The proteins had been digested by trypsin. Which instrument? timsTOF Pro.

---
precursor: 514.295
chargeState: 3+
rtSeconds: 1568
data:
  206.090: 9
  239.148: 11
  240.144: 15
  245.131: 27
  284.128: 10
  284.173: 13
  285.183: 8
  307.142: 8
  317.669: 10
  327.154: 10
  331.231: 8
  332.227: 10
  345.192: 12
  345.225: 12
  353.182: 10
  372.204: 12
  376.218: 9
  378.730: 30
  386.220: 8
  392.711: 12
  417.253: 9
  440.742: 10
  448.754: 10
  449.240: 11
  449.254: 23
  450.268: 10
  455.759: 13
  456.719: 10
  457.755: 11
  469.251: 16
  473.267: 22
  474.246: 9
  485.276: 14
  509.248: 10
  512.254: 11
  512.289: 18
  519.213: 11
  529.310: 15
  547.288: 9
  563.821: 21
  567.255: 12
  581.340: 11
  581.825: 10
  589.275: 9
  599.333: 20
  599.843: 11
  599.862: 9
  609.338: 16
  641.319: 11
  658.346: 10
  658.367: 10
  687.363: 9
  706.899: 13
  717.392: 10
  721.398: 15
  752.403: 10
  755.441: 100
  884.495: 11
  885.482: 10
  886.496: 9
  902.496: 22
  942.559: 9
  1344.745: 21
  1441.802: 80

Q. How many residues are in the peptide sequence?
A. 15 amino acid residues.

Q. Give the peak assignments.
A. 376.218 (y4), 473.267 (y5 +P), 755.441 (y8 +PGK), 563.821 (y11++ +WGK), 599.333 (y12++ +A), 1344.745 (y13 +F), 1441.802 (y14 +P), 721.398 (y14++), 658.346 (b6), 372.204 (internal WGK), 469.251 (internal WGKP), 687.363 (internal PFAWGK)

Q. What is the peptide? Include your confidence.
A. VPFAWGKPGKPASAK
Reliability: very high, 99%
Next best: none

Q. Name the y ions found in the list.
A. y4, y5, y8, y11, y12, y13 and y14.

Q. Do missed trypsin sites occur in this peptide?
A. No missed sites.

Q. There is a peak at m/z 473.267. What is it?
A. The signal at m/z 473.267 is annotated y5: the last 5 residues (PASAK), charge 1+.

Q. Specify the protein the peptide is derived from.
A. Periplasmic protein (CCNA_03156, A0A0H3CCI1), residues 144 to 158.